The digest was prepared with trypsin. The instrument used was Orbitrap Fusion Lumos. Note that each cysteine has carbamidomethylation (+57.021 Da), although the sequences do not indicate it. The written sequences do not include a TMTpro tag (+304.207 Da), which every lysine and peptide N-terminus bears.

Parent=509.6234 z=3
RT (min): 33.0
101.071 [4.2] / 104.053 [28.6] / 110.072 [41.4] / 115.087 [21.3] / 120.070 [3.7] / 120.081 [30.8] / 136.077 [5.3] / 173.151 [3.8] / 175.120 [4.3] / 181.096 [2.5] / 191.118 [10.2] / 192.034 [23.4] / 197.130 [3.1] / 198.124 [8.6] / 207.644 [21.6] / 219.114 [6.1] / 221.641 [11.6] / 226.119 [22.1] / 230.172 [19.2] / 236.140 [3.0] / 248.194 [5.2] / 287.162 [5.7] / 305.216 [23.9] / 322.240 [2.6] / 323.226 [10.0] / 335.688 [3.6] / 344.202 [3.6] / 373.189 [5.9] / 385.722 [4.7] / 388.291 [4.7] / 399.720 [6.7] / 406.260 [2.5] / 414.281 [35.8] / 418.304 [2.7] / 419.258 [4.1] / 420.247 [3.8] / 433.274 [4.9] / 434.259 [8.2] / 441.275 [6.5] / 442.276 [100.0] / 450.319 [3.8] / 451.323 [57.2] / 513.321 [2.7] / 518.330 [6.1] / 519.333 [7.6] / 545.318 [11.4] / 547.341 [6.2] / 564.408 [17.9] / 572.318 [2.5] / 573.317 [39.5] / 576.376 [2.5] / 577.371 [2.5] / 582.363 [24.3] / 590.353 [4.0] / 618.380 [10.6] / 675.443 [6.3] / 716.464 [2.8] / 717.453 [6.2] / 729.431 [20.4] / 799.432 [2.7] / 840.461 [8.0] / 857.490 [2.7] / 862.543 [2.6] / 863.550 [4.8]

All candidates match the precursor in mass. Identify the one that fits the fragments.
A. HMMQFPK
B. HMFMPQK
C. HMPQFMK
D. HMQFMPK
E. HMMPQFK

The peptide is HMPQFMK (C).

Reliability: very strong
Interpreted peaks: y1 = 451.323; y2 = 582.363; y3 = 729.431; y4 = 857.490; b1 = 442.276; b1++ = 221.641; b2 = 573.317; b2++ = 287.162; b3++ = 335.688; b4++ = 399.720; y4-NH3 = 840.461; a1 = 414.281; a2 = 545.318; int(PQ-CO) = 198.124; int(PQ) = 226.119; int(PQF) = 373.189; immonium Q = 101.071; immonium M = 104.053; immonium H = 110.072; immonium F = 120.081; whole tag = 305.216